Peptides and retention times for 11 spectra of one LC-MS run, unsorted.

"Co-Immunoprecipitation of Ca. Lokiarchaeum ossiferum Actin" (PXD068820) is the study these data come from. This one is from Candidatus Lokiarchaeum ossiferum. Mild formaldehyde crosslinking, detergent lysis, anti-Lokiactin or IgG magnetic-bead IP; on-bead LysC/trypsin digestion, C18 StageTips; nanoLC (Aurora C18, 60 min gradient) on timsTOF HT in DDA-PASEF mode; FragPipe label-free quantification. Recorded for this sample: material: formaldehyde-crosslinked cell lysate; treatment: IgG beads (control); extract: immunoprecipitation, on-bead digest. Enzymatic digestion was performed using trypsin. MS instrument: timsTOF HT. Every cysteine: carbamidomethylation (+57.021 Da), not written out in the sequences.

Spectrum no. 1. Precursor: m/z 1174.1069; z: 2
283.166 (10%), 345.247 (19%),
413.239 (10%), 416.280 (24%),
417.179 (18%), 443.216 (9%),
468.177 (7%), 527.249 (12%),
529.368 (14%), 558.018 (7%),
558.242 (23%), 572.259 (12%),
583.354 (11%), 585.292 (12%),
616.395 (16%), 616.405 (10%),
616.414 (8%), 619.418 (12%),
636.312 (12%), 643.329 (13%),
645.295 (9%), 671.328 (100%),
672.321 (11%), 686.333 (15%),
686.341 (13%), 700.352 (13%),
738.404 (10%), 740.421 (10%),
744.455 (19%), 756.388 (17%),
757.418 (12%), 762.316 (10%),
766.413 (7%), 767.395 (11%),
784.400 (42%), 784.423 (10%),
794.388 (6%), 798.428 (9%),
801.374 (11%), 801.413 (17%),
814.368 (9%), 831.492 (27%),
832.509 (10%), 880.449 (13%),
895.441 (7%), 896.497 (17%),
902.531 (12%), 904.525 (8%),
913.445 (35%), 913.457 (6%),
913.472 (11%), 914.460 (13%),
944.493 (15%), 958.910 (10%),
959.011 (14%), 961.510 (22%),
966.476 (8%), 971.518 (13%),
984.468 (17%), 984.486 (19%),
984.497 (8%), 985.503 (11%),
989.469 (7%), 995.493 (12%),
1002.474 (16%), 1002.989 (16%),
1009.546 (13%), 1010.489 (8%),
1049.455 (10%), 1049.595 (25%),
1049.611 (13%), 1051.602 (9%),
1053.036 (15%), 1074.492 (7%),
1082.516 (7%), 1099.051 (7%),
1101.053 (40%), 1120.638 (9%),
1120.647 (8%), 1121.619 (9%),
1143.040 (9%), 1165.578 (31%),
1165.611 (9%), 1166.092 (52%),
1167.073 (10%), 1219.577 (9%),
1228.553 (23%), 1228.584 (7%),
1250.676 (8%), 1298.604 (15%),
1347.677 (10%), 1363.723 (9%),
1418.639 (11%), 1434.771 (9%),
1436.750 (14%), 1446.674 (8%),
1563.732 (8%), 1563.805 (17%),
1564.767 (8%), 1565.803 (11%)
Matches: {"VDDLDLIEANEAFASQSLAVVK": "99%"}
Peak labels:
345.247  y3
416.280  y4
443.216  b4
529.368  y5
558.242  b5
616.405  y6
643.329  a6
671.328  b6
744.455  y7
766.413  b7-H2O
784.400  b7
831.492  y8
895.441  b8-H2O
902.531  y9
913.457  b8
944.493  y18-NH3²⁺
966.476  b9-H2O
984.486  b9
1009.546  y19²⁺
1049.595  y10
1120.638  y11
1165.578  parent-NH3²⁺
1298.604  b12
1363.723  y13
1434.771  y14
1563.805  y15
Eluted at 63.8 min

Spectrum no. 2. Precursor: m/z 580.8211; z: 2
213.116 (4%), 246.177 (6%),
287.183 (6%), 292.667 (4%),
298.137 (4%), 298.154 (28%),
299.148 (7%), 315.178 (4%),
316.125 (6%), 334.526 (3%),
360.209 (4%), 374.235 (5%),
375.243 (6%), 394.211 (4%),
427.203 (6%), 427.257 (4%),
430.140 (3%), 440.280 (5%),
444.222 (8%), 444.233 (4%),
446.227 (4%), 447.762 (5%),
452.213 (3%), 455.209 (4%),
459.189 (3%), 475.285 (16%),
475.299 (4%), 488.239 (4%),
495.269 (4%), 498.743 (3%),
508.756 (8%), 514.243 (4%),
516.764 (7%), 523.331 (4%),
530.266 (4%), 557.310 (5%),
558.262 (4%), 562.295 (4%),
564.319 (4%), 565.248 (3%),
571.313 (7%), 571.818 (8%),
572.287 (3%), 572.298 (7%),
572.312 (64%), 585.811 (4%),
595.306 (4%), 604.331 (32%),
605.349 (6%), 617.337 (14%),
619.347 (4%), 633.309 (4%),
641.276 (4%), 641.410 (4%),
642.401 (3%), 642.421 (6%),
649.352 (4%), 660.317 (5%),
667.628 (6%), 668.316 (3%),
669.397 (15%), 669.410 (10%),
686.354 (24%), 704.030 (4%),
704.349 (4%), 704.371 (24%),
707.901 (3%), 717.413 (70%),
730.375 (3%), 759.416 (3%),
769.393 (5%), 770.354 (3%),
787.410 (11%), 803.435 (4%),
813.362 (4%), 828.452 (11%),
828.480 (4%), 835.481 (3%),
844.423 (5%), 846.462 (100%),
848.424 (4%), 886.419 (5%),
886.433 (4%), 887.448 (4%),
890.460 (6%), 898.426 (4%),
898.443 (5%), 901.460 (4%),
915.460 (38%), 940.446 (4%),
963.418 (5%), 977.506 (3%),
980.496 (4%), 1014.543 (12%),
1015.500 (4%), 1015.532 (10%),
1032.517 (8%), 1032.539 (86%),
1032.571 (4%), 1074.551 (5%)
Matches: {"KWEIETQVK": "99%"}
Peak labels:
246.177  y2
287.183  a2
298.154  b2-NH3
315.178  b2
374.235  y3
427.203  b3-NH3
444.222  b3
475.285  y4
516.764  y8²⁺
557.310  b4
571.818  parent-H2O²⁺
572.312  parent-NH3²⁺
604.331  y5
686.354  b5
717.413  y6
769.393  b6-H2O
787.410  b6
828.452  y7-H2O
846.462  y7
898.426  b7-NH3
915.460  b7
1014.543  b8
1015.500  y8-NH3
1032.539  y8
Eluted at 30.5 min

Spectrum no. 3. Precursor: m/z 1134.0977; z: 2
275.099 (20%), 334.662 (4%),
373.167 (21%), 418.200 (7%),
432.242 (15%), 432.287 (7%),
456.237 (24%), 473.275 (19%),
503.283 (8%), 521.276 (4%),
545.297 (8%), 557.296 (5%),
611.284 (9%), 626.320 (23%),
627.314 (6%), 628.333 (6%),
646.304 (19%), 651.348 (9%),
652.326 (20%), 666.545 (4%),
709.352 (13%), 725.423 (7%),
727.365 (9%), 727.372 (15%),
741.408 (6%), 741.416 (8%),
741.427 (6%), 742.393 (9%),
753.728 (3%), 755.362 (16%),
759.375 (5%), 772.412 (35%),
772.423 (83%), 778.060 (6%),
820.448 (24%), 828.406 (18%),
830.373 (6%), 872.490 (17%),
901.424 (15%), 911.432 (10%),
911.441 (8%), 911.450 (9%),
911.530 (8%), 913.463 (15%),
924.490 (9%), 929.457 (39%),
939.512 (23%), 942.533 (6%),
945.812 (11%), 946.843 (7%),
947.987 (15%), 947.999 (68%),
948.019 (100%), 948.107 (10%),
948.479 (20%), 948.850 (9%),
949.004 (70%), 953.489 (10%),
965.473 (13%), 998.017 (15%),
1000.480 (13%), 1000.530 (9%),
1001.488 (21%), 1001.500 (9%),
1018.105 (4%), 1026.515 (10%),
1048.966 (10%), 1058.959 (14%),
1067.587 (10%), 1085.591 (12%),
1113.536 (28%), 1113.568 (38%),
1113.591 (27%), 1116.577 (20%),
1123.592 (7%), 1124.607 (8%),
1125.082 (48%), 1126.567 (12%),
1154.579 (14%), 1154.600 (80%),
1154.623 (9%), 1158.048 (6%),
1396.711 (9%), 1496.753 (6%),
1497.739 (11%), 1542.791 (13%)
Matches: {"SDAVPVGTTTAIPDAVPATAPSTK": "99%"}
Peak labels:
373.167  b4
432.242  y4
503.283  y5
557.296  internal PVGTTT
626.320  b7
709.352  b8-H2O
727.365  b8
772.423  y8
828.406  b9
911.450  b10-H2O
929.457  b10
939.512  y20-NH3²⁺
942.533  y10
948.019  y20²⁺
1000.480  b11
1085.591  a12
1113.568  b12
1125.082  parent-H2O²⁺
1154.600  y12
1396.711  b15
Eluted at 43.3 min

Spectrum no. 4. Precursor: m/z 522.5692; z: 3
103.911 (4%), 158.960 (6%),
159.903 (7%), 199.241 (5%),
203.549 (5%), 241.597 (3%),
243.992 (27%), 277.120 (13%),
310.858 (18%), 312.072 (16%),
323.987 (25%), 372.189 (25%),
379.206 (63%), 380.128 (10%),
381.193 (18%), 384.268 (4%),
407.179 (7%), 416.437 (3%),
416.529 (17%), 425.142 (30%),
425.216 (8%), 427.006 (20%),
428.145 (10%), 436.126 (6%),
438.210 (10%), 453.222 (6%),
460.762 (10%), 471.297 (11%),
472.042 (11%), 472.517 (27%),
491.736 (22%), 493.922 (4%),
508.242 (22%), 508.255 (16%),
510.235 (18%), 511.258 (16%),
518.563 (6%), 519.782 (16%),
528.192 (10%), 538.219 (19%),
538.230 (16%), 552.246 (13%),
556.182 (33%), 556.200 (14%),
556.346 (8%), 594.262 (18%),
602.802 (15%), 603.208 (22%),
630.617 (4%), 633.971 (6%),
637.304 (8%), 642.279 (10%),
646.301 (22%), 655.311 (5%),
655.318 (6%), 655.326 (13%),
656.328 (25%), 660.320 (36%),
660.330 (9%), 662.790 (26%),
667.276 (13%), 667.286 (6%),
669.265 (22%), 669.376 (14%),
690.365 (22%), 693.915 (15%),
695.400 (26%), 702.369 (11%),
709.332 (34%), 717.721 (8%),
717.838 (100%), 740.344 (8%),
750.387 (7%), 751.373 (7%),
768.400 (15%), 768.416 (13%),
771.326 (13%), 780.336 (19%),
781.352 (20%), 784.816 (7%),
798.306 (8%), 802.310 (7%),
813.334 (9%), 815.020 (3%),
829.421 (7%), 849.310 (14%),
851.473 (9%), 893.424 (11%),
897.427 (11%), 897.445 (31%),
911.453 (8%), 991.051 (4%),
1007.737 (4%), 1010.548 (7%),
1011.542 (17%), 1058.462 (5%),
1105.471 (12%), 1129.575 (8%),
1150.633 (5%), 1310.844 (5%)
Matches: {"MDDGHLEIFEGFR": "99%"}
Peak labels:
379.206  y3
425.142  internal DDGH
508.255  y4
556.182  b5
594.262  b10²⁺
602.802  y10²⁺
637.304  y5-H2O
655.318  y5
660.320  y11²⁺
669.265  b6
709.332  y12-NH3²⁺
717.838  y12²⁺
750.387  y6-H2O
751.373  y6-NH3
768.400  y6
798.306  b7
897.445  y7
1010.548  y8
1058.462  b9
1129.575  y9-H2O
Eluted at 54.4 min

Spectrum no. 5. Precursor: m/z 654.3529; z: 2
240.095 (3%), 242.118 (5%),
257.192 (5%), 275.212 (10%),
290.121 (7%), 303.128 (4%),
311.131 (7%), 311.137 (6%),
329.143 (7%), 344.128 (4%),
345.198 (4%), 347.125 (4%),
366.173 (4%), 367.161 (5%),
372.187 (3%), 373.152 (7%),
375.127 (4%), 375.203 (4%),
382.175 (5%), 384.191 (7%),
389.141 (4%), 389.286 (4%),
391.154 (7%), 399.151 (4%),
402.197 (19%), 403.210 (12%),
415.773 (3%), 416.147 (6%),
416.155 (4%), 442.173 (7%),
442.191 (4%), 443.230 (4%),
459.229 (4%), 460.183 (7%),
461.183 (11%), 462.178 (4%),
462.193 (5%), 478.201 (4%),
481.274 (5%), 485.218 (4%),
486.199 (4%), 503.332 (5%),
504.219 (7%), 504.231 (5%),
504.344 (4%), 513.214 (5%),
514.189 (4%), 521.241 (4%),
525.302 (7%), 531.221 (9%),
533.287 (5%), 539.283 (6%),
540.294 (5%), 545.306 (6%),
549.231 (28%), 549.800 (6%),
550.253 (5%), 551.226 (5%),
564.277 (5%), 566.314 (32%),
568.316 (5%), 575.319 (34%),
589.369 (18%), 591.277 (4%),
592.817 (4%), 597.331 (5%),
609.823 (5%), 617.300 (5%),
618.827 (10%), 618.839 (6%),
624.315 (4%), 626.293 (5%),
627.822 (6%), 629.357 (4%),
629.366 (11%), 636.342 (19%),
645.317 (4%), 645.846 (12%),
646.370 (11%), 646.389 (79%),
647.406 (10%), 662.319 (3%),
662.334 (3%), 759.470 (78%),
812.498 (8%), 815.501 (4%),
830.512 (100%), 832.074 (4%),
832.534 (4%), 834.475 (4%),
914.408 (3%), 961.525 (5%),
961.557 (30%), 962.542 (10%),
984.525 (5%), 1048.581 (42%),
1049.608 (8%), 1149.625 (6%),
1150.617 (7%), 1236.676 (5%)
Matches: {"ASTSMAIGSNIKK": "99%"}
Peak labels:
275.212  y2
329.143  b4-H2O
372.187  internal IGSN
460.183  b5-H2O
478.201  b5
481.274  y9²⁺
521.241  a6
531.221  b6-H2O
549.231  b6
566.314  y11-H2O²⁺
575.319  y11²⁺
589.369  y5
609.823  y12-H2O²⁺
618.839  y12²⁺
629.366  y6-NH3
645.846  parent-NH3²⁺
646.389  y6
662.319  b7
759.470  y7
812.498  y8-H2O
830.512  y8
961.557  y9
1048.581  y10
1149.625  y11
1236.676  y12
Eluted at 24.4 min

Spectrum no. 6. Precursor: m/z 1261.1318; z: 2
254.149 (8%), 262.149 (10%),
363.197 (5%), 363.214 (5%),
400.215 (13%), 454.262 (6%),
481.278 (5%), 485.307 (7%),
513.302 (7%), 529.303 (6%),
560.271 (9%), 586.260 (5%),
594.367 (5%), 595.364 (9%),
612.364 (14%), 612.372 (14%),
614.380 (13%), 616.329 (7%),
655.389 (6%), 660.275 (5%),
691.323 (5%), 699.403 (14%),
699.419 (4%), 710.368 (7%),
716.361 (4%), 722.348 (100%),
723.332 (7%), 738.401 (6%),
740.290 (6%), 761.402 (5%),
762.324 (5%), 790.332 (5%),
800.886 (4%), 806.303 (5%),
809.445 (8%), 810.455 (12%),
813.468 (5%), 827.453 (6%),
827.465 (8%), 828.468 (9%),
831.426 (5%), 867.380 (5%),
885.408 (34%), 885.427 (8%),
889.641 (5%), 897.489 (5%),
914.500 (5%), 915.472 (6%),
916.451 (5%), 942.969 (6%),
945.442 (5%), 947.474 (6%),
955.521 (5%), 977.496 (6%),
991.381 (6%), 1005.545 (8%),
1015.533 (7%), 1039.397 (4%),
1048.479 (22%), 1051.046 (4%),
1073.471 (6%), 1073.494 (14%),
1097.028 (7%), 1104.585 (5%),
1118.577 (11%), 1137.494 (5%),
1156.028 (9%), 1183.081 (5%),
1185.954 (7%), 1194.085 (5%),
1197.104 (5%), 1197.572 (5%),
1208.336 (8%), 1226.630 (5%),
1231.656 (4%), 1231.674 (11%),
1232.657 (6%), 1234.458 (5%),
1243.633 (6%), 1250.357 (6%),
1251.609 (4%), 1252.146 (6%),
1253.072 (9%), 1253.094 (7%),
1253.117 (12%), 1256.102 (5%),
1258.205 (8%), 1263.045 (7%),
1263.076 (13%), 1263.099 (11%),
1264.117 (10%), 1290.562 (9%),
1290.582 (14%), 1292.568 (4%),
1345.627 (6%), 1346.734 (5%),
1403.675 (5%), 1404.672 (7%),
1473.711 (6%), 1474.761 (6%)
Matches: {"AGSLAIVSQSGFINGAYYPDFTSR": "99%"}
Peak labels:
262.149  y2
363.197  y3
400.215  b5
485.307  a6
513.302  b6
594.367  b7-H2O
612.372  b7
699.403  b8
722.348  y6
809.445  b9-H2O
827.465  b9
828.468  b9+i
885.408  y7
914.500  b10
1048.479  y8
1097.028  y20²⁺
1118.577  b12
1197.104  y22²⁺
1231.674  b13
1290.582  y11
1403.675  y12
1404.672  y12+i
Eluted at 58.0 min

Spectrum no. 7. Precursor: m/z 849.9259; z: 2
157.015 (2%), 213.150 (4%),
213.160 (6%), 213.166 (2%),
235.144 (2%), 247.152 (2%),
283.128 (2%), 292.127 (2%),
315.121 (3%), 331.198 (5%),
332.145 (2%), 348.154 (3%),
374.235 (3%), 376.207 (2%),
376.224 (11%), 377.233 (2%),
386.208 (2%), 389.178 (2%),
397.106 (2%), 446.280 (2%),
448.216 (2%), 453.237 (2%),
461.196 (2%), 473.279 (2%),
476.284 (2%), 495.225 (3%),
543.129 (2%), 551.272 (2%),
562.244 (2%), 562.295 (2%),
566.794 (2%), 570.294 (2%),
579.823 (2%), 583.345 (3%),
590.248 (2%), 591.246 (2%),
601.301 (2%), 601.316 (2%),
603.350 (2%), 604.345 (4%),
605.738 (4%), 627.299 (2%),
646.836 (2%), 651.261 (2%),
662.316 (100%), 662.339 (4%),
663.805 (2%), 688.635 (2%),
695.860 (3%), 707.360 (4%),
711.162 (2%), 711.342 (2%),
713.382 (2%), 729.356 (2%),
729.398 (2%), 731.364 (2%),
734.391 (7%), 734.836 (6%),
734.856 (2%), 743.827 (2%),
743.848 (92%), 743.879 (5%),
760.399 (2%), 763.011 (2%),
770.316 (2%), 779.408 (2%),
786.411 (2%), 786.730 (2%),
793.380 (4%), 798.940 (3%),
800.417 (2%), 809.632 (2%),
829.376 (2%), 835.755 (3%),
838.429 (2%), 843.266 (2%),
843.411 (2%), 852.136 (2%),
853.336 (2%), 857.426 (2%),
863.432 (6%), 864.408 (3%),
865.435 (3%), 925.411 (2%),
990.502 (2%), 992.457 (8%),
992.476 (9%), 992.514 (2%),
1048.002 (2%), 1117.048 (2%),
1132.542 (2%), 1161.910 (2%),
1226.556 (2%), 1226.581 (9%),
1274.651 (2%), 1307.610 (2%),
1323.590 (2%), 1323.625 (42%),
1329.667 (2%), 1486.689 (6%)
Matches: {"IVYPSFEEMQTNLK": "99%"}
Peak labels:
213.160  b2
348.154  internal YPS
374.235  y3
376.224  b3
473.279  b4
495.225  internal YPSF
590.248  internal PSFEE
603.350  y5
662.316  y11²⁺
734.391  y6
734.836  y12-H2O²⁺
743.848  y12²⁺
793.380  y13²⁺
863.432  y7
992.476  y8
1226.581  y10
1307.610  b11-H2O
1323.625  y11
1486.689  y12
Eluted at 49.4 min

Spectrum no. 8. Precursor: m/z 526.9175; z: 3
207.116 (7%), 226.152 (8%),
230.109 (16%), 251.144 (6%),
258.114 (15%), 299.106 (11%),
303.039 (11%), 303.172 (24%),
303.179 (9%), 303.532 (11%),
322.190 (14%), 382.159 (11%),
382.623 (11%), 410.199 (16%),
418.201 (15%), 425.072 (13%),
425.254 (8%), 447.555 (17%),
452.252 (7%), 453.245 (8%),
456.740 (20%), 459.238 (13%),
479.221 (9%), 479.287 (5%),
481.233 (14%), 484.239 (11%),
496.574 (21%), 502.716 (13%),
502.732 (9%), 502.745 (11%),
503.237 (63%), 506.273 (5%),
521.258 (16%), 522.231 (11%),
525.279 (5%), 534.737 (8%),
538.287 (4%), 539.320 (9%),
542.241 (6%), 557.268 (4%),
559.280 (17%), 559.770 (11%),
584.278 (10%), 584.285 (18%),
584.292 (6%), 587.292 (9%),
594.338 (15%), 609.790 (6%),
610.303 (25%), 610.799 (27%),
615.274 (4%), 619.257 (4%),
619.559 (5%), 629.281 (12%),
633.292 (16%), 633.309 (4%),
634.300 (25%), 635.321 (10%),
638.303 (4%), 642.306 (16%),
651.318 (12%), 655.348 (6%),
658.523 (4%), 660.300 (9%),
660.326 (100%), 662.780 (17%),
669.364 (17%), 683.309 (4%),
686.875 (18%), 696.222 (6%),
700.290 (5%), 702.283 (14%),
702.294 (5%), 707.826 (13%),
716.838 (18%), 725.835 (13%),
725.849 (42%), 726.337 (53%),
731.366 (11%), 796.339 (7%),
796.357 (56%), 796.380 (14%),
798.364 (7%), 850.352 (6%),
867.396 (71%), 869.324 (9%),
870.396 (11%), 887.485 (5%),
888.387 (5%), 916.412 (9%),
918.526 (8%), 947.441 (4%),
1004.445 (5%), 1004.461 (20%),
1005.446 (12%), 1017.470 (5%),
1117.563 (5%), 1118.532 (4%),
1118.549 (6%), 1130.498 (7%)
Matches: {"GAMTTIHAYTNDQR": "99%"}
Peak labels:
258.114  y4-NH3²⁺
303.179  y2
322.190  internal IHA
418.201  y3
453.245  internal TTIH
502.732  y8²⁺
557.268  b6-H2O
559.280  y9²⁺
609.790  y10²⁺
615.274  y5-H2O
633.292  y5
651.318  y11-H2O²⁺
660.326  y11²⁺
716.838  y12-H2O²⁺
725.835  y12²⁺
796.357  y6
850.352  y7-NH3
867.396  y7
1004.461  y8
Eluted at 27.2 min

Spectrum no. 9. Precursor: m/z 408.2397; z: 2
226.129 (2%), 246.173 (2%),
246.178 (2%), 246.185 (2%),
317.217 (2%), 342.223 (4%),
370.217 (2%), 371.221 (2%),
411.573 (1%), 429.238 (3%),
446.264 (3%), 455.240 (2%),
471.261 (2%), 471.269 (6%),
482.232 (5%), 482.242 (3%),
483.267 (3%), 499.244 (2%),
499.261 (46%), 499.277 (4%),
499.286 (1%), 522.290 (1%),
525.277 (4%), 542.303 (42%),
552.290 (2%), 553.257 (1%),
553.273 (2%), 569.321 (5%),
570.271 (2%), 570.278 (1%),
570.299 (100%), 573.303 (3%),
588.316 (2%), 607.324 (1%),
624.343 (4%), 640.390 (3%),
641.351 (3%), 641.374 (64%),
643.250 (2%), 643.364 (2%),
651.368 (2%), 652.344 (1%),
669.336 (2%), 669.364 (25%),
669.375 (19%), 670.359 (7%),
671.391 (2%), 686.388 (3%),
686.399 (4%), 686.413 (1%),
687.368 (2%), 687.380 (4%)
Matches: {"RNVEAVK": "85%"}
Peak labels:
246.178  y2
317.217  y3
342.223  a3
370.217  b3
429.238  y4-NH3
446.264  y4
471.269  a4
482.232  b4-NH3
499.261  b4
542.303  a5
552.290  b5-H2O
553.273  b5-NH3
570.299  b5
641.351  y6-H2O
641.374  a6
651.368  b6-H2O
652.344  b6-NH3
669.364  b6
Eluted at 11.2 min

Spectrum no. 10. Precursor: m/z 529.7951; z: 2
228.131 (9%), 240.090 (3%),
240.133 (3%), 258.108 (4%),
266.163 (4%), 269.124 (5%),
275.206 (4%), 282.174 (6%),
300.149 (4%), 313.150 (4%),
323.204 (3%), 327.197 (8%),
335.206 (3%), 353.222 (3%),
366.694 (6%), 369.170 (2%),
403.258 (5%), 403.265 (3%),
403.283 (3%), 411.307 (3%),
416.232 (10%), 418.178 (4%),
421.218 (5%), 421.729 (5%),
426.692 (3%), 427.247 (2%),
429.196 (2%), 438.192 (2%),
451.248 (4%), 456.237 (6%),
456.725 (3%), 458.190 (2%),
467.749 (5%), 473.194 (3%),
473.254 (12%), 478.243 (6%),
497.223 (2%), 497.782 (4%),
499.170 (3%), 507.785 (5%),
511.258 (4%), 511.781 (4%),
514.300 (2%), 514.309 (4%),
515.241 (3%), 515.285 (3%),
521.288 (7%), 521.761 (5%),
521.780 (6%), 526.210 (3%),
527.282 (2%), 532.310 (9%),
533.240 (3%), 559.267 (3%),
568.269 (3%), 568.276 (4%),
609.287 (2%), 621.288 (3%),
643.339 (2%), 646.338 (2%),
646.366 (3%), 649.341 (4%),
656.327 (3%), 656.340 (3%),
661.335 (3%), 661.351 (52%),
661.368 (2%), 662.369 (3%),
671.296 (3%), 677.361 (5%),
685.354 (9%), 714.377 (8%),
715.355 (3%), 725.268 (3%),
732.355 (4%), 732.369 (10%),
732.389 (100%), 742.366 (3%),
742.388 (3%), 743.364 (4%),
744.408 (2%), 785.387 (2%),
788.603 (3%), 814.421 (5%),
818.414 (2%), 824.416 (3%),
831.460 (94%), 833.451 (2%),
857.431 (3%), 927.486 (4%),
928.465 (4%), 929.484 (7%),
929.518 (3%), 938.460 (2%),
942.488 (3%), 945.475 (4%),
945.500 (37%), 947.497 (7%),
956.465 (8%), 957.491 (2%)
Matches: {"LNVAEEQKK": "99%"}
Peak labels:
228.131  b2
258.108  internal EQ
275.206  y2
327.197  b3
366.694  y6²⁺
403.265  y3
416.232  y7²⁺
429.196  internal VAEE
458.190  internal AEEQ
473.254  y8²⁺
514.300  y4-H2O
515.285  y4-NH3
521.288  parent-NH3²⁺
527.282  b5
532.310  y4
643.339  y5-H2O
656.327  b6
661.351  y5
714.377  y6-H2O
715.355  y6-NH3
732.389  y6
814.421  y7-NH3
831.460  y7
927.486  y8-H2O
928.465  y8-NH3
945.500  y8
Eluted at 14.7 min

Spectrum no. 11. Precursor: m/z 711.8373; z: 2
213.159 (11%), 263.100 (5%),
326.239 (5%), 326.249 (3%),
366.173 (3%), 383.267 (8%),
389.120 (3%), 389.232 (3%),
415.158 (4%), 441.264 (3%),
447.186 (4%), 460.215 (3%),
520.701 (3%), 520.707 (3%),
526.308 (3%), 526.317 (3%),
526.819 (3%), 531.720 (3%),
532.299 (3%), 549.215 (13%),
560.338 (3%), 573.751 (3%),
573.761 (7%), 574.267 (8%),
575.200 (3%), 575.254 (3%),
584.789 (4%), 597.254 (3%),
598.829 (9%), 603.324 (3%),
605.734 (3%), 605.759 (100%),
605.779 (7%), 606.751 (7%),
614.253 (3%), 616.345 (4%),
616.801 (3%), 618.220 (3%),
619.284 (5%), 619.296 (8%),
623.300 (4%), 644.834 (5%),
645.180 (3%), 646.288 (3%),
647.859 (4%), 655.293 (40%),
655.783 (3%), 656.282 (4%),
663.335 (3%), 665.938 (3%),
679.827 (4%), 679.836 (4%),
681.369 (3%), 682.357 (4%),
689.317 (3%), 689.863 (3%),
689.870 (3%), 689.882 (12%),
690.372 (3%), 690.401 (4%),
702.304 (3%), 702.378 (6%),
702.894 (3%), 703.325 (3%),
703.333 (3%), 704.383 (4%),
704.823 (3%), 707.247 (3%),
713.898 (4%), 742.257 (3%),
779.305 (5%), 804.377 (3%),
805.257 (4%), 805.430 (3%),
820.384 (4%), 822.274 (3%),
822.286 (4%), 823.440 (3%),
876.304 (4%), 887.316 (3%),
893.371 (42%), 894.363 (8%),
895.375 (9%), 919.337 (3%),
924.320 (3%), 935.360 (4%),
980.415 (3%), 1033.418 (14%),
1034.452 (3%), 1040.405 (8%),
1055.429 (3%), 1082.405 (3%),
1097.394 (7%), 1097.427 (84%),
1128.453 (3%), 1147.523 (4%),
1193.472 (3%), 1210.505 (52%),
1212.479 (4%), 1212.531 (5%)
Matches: {"IVIGM[+15.9949]NCDDIEK": "99%"}
Peak labels:
213.159  b2
326.249  b3
383.267  b4
447.186  y7²⁺
520.707  y8²⁺
549.215  y9²⁺
573.761  y10-CH4SO²⁺
574.267  y10-CH4SO²⁺+i
597.254  y10-NH3²⁺
605.759  y10²⁺
619.296  y5
646.288  y11-H2O²⁺
655.293  y11²⁺
679.836  parent-CH4SO²⁺
703.325  parent-NH3²⁺
804.377  b7
893.371  y7
1040.405  y8
1097.427  y9
1147.523  b10
1193.472  y10-NH3
1210.505  y10
Eluted at 31.1 min